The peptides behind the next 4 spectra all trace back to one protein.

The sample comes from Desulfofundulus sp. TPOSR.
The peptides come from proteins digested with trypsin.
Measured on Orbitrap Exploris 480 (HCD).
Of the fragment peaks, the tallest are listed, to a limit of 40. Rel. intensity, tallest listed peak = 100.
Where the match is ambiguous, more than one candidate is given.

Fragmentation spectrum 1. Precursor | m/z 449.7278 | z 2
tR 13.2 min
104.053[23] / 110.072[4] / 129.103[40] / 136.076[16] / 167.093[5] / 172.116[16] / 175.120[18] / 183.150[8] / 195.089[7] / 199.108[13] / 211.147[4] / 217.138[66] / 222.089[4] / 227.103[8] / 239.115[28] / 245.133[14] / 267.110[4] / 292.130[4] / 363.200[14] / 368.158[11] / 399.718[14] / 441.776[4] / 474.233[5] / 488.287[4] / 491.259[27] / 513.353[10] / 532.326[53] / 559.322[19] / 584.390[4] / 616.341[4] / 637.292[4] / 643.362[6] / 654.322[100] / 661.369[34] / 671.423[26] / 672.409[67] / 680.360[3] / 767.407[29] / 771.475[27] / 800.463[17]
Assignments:
175.120 → y1 +R
363.200 → y3 +ST
491.259 → y4 +Q
654.322 → y5 +Y
767.407 → y6 +L
245.133 → b2 +ML
474.233 → y4-NH3
637.292 → y5-NH3
217.138 → a2
292.130 → internal YQ
104.053 → imm M
136.076 → imm Y
Best hit: MLYQSTR
P(correct): 0.99

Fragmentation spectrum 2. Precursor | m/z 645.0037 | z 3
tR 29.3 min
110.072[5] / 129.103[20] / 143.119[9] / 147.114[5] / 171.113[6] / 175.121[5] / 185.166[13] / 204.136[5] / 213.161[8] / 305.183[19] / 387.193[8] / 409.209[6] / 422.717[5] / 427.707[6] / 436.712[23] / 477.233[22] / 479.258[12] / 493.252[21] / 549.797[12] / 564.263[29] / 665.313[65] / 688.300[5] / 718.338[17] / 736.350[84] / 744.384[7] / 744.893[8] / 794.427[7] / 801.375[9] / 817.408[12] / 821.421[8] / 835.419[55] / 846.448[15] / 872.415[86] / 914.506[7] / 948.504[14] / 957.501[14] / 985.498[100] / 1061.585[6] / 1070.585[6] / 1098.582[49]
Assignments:
147.114 → y1 +K
204.136 → y2 +G
305.183 → y3 +T
477.233 → y5 +GD
564.263 → y6 +S
665.313 → y7 +T
736.350 → y8 +A
835.419 → y9 +V
948.504 → y10 +L
1061.585 → y11 +I
801.375 → b7
872.415 → b8 +A
436.712 → b8++
985.498 → b9 +I
493.252 → b9++
1098.582 → b10 +L
549.797 → b10++
129.103 → y1-H2O
718.338 → y8-H2O
817.408 → y9-H2O
409.209 → y9-H2O++
427.707 → b8-H2O++
957.501 → a9
1070.585 → a10
143.119 → internal VA-CO
171.113 → internal VA
185.166 → internal LV-CO
213.161 → internal LV
Best hit: TGEDREIAILVATSGDTGK
P(correct): 0.99

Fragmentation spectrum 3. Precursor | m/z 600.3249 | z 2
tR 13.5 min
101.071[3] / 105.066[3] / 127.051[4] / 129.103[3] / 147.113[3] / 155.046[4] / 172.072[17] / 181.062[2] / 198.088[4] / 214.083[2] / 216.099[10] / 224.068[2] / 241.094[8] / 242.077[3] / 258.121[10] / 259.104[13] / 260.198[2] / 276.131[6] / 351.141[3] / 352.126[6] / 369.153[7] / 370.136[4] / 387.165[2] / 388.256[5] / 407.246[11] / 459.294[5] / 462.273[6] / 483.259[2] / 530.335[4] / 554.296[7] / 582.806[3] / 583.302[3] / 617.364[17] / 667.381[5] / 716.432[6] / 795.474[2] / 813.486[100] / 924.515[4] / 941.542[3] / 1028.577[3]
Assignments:
147.113 → y1 +K
260.198 → y2 +I
388.256 → y4 +GA
459.294 → y5 +A
530.335 → y6 +A
617.364 → y7 +S
716.432 → y8 +V
813.486 → y9 +P
407.246 → y9++
941.542 → y10 +Q
1028.577 → y11 +S
172.072 → b2 +GN
259.104 → b3 +S
387.165 → b4 +Q
129.103 → y1-H2O
795.474 → y9-H2O
924.515 → y10-NH3
462.273 → y10-H2O++
155.046 → b2-NH3
241.094 → b3-H2O
242.077 → b3-NH3
369.153 → b4-H2O
370.136 → b4-NH3
198.088 → internal SQ-H2O
216.099 → internal SQ
483.259 → internal PVSAAG
101.071 → imm Q
Best hit: GNSQPVSAAGAIK
P(correct): 0.99

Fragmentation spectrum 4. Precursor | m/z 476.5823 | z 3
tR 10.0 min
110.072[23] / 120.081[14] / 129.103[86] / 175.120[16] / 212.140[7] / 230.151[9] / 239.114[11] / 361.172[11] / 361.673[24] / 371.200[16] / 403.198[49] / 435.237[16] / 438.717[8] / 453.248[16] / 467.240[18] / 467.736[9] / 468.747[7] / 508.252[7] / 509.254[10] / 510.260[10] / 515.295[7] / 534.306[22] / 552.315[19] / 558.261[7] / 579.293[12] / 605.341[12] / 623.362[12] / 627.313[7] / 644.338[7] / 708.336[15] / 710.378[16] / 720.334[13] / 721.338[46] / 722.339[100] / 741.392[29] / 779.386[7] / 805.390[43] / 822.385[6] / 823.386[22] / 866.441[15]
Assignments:
175.120 → y1 +R
579.293 → y4 +EM[+15.9949]K
708.336 → y5 +E
805.390 → y6 +P
403.198 → y6++
438.717 → y7++ +A
239.114 → b2 +HT
453.248 → b4 +LT
552.315 → b5 +V
627.313 → b11++
515.295 → y4-CH4SO
644.338 → y5-CH4SO
741.392 → y6-CH4SO
371.200 → y6-CH4SO++
435.237 → b4-H2O
534.306 → b5-H2O
605.341 → b6-H2O
110.072 → imm H
Best hit: HTLTVAPEEM[+15.9949]KR
P(correct): 0.99

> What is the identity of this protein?
Threonine synthase (SAMN02745219_00187, A0A1M6ALV0, Desulfofundulus thermosubterraneus).

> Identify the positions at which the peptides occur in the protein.
MLYQSTR (1-7), GNSQPVSAAGAIK (8-20), TGEDREIAILVATSGDTGK (131-149), HTLTVAPEEMKR (480-491).

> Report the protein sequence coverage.
The covered part amounts to 51 of 501 residues (10%).